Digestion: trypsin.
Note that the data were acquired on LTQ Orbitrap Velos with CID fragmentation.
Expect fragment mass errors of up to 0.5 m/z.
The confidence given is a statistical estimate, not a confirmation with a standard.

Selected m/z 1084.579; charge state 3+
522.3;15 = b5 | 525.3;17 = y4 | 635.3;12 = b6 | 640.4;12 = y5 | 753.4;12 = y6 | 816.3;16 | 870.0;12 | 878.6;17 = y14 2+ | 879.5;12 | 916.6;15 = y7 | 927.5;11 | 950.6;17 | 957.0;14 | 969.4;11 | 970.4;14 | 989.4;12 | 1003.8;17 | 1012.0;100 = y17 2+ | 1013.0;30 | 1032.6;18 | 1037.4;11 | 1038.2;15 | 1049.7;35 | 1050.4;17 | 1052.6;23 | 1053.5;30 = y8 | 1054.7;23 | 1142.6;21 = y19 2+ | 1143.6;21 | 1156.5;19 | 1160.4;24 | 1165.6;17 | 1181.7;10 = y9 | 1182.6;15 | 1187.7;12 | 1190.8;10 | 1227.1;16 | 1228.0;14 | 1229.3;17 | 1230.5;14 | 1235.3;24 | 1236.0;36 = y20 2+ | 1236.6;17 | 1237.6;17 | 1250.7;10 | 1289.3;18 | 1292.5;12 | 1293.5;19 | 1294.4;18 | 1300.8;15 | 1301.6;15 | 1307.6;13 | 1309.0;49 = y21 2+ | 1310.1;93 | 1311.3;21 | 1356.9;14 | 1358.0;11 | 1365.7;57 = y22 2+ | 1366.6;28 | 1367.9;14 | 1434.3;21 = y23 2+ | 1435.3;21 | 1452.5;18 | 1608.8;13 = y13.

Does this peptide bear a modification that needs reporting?
Yes, this peptide carries a SILAC label on K26 and a heavy SILAC label on R27.

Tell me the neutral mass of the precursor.
(m/z − 1.00728) × 3 = 3250.715 Da.

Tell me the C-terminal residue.
Arginine, i.e. R.

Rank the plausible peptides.
- EAALHIFWNFPGIFGNQQQHYLDVIK(+4.03)R(+6.02): confident

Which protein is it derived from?
Importin-5 (IPO5, O00410), residues 149 to 175.

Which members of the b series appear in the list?
b5 and b6.

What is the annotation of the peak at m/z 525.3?
The annotation at m/z 525.3 is y4, which stands for the last 4 residues (VIKR), charge 1+.